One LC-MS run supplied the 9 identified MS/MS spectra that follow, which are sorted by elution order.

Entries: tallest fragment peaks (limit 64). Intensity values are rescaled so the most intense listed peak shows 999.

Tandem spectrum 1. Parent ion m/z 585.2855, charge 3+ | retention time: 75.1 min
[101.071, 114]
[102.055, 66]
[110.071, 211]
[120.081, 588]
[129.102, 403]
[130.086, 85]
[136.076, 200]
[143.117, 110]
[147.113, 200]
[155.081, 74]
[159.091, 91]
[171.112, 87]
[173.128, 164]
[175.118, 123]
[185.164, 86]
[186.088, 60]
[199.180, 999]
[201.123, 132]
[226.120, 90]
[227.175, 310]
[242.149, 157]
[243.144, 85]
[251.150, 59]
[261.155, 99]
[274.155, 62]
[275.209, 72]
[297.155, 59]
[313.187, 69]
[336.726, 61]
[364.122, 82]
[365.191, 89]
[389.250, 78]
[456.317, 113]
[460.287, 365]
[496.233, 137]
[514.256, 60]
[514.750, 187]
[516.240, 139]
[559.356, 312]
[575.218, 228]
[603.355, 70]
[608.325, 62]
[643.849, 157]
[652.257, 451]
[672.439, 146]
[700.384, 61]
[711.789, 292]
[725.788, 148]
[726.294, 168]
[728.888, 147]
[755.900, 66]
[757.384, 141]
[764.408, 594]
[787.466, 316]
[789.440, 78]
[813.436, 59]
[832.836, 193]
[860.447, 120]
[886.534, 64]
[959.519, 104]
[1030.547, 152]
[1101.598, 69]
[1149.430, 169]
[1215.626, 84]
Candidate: LHNMPEDQWM[Oxidation]PIVK
Estimated probability: 0.90
Mods: oxidation on M10
Error: +1.1 ppm
Explained intensity: 16%
Labelled peaks: 101.071 = imm. Q, 102.055 = imm. E, 110.071 = imm. H, 129.102 = y1-H2O+, 130.086 = y1-NH3+, 147.113 = y1+, 159.091 = imm. W, 251.150 = b2+, 365.191 = b3+, 456.317 = y4+, 496.233 = b4+, 603.355 = y5+, 789.440 = y6+
Likely also present: LIAGIANAAVDKAEGVNK (3+, m/z 585.33): 227.175 = b2+, 261.155 = y2+, 860.447 = y8+, 959.519 = y9+, 1030.547 = y10+, 1215.626 = y12+

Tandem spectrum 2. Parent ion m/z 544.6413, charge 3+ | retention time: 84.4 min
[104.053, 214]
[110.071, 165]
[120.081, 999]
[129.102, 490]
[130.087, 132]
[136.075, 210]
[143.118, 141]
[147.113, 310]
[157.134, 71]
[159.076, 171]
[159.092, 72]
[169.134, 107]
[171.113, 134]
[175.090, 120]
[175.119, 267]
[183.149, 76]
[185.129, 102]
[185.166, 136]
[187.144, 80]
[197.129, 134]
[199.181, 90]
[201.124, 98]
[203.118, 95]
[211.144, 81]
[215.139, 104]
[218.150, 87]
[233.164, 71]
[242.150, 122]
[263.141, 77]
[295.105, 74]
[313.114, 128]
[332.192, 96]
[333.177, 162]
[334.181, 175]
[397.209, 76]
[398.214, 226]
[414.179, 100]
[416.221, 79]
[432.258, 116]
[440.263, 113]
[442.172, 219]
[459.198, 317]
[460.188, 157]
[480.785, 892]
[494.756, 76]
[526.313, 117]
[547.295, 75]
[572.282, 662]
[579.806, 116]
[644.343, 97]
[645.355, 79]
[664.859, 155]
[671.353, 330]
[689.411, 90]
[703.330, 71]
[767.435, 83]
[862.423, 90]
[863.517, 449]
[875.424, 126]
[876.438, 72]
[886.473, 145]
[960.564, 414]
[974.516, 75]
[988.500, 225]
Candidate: [Gln->pyro-Glu]-QGGSFIVPPNLVHGVK
Estimated probability: 0.90
Mods: cyclisation to pyroglutamate on the N-terminus
Error: +11.6 ppm
Explained intensity: 41%
Labelled peaks: 110.071 = imm. H, 120.081 = imm. F, 129.102 = y1-H2O+, 130.087 = y1-NH3+, 147.113 = y1+, 295.105 = b4-H2O+, 313.114 = b4+, 432.258 = y8++, 440.263 = y4+, 442.172 = b5-H2O+, 460.188 = b5+, 480.785 = y9++, 863.517 = y8+, 960.564 = y9+

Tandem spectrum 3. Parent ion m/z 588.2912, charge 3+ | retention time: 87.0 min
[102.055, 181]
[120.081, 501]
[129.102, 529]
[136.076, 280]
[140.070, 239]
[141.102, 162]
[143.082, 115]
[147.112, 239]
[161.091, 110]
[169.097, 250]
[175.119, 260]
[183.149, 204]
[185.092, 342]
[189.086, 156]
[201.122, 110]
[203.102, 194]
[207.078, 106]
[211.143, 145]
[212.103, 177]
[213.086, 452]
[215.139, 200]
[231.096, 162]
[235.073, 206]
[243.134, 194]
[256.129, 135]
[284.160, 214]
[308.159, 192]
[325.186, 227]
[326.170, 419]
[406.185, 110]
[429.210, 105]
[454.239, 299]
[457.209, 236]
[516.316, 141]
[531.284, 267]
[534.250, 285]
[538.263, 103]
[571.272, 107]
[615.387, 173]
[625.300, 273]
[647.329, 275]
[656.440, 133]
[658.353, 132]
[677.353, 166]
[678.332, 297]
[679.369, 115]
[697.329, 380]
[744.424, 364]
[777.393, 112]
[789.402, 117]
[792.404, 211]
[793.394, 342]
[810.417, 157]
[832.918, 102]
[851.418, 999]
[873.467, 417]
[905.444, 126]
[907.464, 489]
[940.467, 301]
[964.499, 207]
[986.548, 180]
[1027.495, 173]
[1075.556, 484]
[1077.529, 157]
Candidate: ETPDLMPAPIYYSHK via the M+1 peak
Estimated probability: 0.85
Mods: none
Explained intensity: 35%
Labelled peaks: 102.055 = a1+, 129.102 = y1-H2O+, 136.076 = imm. Y, 147.112 = y1+, 203.102 = a2+, 213.086 = b2-H2O+, 231.096 = b2+, 326.170 = int(PDL), 454.239 = y7++, 457.209 = int(PDLM), 625.300 = int(PDLMPA), 697.329 = y5+, 792.404 = y6-H2O+, 793.394 = y6-NH3+, 810.417 = y6+, 907.464 = y7+, 1075.556 = y9+
Likely also present: NPLGFLQAC[Carbamidomethyl]R (2+, m/z 588.30): 175.119 = y1+, 212.103 = b2+, 325.186 = b3+, 406.185 = y3+, 647.329 = y5+, 851.418 = y7+, 964.499 = y8+

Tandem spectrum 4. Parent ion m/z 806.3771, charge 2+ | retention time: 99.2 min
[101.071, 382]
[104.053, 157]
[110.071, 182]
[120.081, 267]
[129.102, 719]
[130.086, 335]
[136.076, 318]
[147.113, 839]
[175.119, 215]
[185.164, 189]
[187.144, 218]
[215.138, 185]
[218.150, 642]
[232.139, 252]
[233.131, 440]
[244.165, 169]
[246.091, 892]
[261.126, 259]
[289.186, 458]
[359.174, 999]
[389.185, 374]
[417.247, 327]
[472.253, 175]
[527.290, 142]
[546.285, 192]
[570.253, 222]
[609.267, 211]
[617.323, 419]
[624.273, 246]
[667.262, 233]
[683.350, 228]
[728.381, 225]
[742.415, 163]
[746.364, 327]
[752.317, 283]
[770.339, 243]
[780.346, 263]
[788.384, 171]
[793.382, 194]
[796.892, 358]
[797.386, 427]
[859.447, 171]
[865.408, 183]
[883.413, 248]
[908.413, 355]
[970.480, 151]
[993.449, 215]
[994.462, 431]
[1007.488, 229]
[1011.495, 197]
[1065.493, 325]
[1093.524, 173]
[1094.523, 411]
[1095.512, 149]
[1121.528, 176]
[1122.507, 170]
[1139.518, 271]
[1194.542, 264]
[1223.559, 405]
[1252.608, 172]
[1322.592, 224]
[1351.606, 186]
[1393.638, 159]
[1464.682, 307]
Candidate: TIFDQNILGGM[Oxidation]C[Carbamidomethyl]AR
Estimated probability: 0.90
Mods: oxidation on M11 and carbamidomethylation on C12
Error: -9.2 ppm
Explained intensity: 12%
Labelled peaks: 101.071 = imm. Q, 104.053 = imm. M, 120.081 = imm. F, 175.119 = y1+, 187.144 = a2+, 215.138 = b2+, 667.262 = y6+, 780.346 = y7+, 797.386 = precursor-H2O++

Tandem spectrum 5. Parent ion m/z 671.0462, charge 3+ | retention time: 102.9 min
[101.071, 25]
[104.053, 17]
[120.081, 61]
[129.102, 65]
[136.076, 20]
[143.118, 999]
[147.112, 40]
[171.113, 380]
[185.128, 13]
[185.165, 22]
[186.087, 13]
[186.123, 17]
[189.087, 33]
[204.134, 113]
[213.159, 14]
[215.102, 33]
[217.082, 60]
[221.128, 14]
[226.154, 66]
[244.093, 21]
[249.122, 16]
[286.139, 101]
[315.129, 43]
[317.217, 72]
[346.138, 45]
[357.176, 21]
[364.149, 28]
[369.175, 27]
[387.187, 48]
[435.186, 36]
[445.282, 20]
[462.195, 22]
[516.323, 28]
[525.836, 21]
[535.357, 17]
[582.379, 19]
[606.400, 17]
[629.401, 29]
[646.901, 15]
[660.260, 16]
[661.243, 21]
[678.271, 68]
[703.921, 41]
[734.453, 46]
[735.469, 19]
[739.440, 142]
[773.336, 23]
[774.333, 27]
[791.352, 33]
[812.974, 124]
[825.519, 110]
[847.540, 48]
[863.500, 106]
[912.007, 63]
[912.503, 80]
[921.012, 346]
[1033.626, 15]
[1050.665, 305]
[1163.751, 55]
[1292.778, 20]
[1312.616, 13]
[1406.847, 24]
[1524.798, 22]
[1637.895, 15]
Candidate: AVDTFANELPKPVLAQIGK
Estimated probability: 0.99
Mods: none
Error: +0.9 ppm
Explained intensity: 90%
Labelled peaks: 101.071 = imm. Q, 120.081 = imm. F, 129.102 = y1-H2O+, 143.118 = a2+, 147.112 = y1+, 171.113 = b2+, 185.128 = int(LA), 185.165 = int(VL-CO), 186.087 = int(AN), 186.123 = y2-H2O+, 189.087 = int(DT-CO), 204.134 = y2+, 213.159 = int(VL), 215.102 = int(VD), 217.082 = int(DT), 221.128 = int(TF-CO), 226.154 = int(PK), 244.093 = int(NE), 249.122 = int(TF), 286.139 = b3+, 315.129 = int(ANE), 317.217 = y3+, 346.138 = int(DTF-H2O), 357.176 = int(NEL), 364.149 = int(DTF), 369.175 = b4-H2O+, 387.187 = b4+, 435.186 = int(DTFA), 445.282 = y4+, 462.195 = int(FANE), 525.836 = y10++, 535.357 = int(PKPVL), 582.379 = y11++, 606.400 = int(PKPVLA), 629.401 = y6+, 646.901 = y12++, 703.921 = y13++, 739.440 = y14++, 812.974 = y15++, 825.519 = y8+, 863.500 = y16++, 912.007 = y17-H2O++, 912.503 = y17-NH3++, 921.012 = y17++, 1050.665 = y10+, 1163.751 = y11+, 1406.847 = y13+

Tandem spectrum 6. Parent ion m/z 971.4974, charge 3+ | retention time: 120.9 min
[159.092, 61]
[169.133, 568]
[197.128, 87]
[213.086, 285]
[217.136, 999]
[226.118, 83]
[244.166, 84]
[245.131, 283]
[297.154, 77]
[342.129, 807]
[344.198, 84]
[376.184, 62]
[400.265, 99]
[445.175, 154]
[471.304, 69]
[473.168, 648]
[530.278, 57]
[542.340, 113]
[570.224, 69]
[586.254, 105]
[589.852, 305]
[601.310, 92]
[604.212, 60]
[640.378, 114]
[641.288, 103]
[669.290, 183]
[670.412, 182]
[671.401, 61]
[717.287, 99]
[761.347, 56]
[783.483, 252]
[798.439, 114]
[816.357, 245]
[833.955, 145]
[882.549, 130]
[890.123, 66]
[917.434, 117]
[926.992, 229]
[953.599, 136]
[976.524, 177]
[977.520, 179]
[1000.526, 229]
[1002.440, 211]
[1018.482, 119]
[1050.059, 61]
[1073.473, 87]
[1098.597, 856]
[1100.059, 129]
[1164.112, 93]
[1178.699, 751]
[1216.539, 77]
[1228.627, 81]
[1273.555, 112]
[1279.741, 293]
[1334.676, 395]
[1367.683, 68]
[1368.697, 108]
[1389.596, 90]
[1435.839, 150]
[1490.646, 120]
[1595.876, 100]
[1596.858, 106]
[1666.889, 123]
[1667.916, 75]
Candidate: IMPDEMPVFWAC[Carbamidomethyl]GVTPQAVIQAARPK
Estimated probability: 0.99
Mods: carbamidomethylation on C12
Error: +5.4 ppm
Explained intensity: 78%
Labelled peaks: 159.092 = imm. W, 169.133 = int(PV-CO), 197.128 = int(PV), 213.086 = int(PD), 217.136 = a2+, 226.118 = int(PQ), 244.166 = y2+, 245.131 = b2+, 297.154 = int(PQA), 342.129 = int(PDE), 344.198 = int(PVF), 400.265 = y3+, 471.304 = y4+, 473.168 = int(MPDE), 530.278 = int(PVFW), 542.340 = y5+, 570.224 = int(PDEMP), 586.254 = b5+, 589.852 = y11++, 601.310 = int(PVFWA), 640.378 = y12++, 669.290 = int(PDEMPV), 717.287 = b6+, 761.347 = int(PVFWAC[Carbamidomethyl]), 783.483 = y7+, 798.439 = y15++, 833.955 = y16++, 882.549 = y8+, 926.992 = y17++, 953.599 = y9+, 1000.526 = y18++, 1050.059 = y19++, 1098.597 = y20++, 1164.112 = y21++, 1178.699 = y11+, 1228.627 = y22++, 1279.741 = y12+, 1334.676 = y24++, 1435.839 = y14+, 1595.876 = y15+, 1666.889 = y16+

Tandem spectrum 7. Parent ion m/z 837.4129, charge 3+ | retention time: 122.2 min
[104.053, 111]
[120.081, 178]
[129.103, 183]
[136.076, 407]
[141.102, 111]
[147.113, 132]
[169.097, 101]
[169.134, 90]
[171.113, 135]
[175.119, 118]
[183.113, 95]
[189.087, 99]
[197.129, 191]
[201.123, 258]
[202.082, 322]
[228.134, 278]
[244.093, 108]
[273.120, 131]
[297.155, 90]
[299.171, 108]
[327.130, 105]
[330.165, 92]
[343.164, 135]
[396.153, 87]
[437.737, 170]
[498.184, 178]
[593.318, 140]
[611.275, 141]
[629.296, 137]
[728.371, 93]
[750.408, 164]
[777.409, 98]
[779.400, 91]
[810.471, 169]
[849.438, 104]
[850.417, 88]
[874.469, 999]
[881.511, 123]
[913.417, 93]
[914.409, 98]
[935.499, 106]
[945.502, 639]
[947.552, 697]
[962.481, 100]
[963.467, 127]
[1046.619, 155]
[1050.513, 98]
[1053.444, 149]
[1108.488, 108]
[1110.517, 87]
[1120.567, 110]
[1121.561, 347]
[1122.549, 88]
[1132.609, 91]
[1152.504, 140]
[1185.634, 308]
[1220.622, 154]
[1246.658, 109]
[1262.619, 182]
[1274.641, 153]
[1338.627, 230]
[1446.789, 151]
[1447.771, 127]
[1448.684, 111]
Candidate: ENTSELTDYVLNSVAPGDVLM[Oxidation]VK
Estimated probability: 0.90
Mods: oxidation on M21
Error: -3.5 ppm
Explained intensity: 34%
Labelled peaks: 104.053 = imm. M, 129.103 = y1-H2O+, 136.076 = imm. Y, 147.113 = y1+, 244.093 = b2+, 327.130 = b3-H2O+, 330.165 = int(SEL), 437.737 = y8++, 629.296 = int(PGDVLM[Oxidation]), 777.409 = y7+, 810.471 = y8-CH4SO+, 874.469 = y8+, 881.511 = y9-CH4SO+, 945.502 = y9+, 1053.444 = b9+, 1152.504 = b10+

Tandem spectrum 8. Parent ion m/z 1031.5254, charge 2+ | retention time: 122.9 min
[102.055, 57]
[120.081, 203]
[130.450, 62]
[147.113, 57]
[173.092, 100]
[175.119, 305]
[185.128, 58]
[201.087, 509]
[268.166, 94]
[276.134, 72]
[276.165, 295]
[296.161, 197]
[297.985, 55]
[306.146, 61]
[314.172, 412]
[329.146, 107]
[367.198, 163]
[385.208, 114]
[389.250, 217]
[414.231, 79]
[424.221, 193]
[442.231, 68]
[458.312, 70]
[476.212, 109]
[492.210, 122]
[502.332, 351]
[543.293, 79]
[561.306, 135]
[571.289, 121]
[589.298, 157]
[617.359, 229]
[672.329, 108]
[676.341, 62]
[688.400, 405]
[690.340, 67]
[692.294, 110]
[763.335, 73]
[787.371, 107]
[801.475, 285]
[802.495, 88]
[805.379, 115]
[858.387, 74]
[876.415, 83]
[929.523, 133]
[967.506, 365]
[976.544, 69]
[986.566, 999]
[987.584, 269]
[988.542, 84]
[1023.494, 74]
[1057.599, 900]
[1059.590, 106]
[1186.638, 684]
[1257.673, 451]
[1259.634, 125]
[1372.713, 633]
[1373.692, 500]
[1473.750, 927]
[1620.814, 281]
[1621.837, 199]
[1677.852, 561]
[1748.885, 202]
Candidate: EALAGFTDAEAGQLADLLTR
Estimated probability: 0.99
Mods: none
Error: -0.8 ppm
Explained intensity: 80%
Labelled peaks: 102.055 = a1+, 120.081 = imm. F, 173.092 = a2+, 175.119 = y1+, 185.128 = int(AL), 201.087 = b2+, 276.134 = int(AGF), 276.165 = y2+, 296.161 = b3-H2O+, 306.146 = int(GFT), 314.172 = b3+, 329.146 = int(AEAG), 367.198 = b4-H2O+, 385.208 = b4+, 389.250 = y3+, 424.221 = b5-H2O+, 442.231 = b5+, 502.332 = y4+, 561.306 = a6+, 571.289 = b6-H2O+, 589.298 = b6+, 617.359 = y5+, 672.329 = b7-H2O+, 688.400 = y6+, 690.340 = b7+, 787.371 = b8-H2O+, 801.475 = y7+, 805.379 = b8+, 858.387 = b9-H2O+, 876.415 = b9+, 929.523 = y8+, 986.566 = y9+, 1057.599 = y10+, 1186.638 = y11+, 1257.673 = y12+, 1372.713 = y13+, 1473.750 = y14+, 1620.814 = y15+, 1677.852 = y16+, 1748.885 = y17+

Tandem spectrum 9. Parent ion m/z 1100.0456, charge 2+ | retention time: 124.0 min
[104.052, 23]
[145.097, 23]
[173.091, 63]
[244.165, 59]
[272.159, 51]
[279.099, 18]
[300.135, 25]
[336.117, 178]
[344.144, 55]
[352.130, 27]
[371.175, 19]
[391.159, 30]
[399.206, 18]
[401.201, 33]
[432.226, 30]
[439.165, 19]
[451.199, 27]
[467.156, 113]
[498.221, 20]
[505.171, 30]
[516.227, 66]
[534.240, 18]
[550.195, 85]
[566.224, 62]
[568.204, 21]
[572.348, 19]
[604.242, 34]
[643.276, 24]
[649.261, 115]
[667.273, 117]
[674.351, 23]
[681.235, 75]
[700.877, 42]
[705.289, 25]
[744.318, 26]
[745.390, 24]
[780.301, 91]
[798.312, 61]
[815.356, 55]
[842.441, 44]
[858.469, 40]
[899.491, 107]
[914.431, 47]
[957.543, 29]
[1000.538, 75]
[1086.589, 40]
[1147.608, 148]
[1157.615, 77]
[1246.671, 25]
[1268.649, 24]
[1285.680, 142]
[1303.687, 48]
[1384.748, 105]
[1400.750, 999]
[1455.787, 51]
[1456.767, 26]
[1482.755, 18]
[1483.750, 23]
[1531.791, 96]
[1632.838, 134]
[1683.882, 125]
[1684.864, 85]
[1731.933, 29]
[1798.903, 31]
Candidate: TAVEDPMAVQAEVLAEIGMPK
Estimated probability: 0.90
Mods: none
Error: -8.9 ppm
Explained intensity: 31%
Labelled peaks: 104.052 = imm. M, 145.097 = a2+, 173.091 = b2+, 244.165 = y2+, 272.159 = b3+, 300.135 = int(PMA), 344.144 = int(VED), 399.206 = int(PMAV), 401.201 = b4+, 432.226 = y4+, 498.221 = b5-H2O+, 516.227 = b5+, 674.351 = y6+, 744.318 = b7+, 745.390 = y7+, 815.356 = b8+, 842.441 = y16++, 858.469 = y8+, 914.431 = b9+, 957.543 = y9+, 1086.589 = y10+, 1157.615 = y11+, 1268.649 = y12-NH3+, 1285.680 = y12+, 1384.748 = y13+, 1455.787 = y14+, 1683.882 = y16+, 1798.903 = y17+

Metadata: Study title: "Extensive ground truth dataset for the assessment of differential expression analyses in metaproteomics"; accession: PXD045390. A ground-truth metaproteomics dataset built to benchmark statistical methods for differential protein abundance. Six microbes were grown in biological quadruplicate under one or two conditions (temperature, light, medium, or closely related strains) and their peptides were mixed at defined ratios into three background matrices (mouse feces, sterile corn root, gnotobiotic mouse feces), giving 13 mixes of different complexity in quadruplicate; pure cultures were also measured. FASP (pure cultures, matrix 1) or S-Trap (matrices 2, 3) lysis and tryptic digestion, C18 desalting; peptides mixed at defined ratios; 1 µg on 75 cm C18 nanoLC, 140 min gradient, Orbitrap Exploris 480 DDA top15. The protease here was trypsin. Tandem mass spectra were obtained on Orbitrap Exploris 480 by means of HCD fragmentation.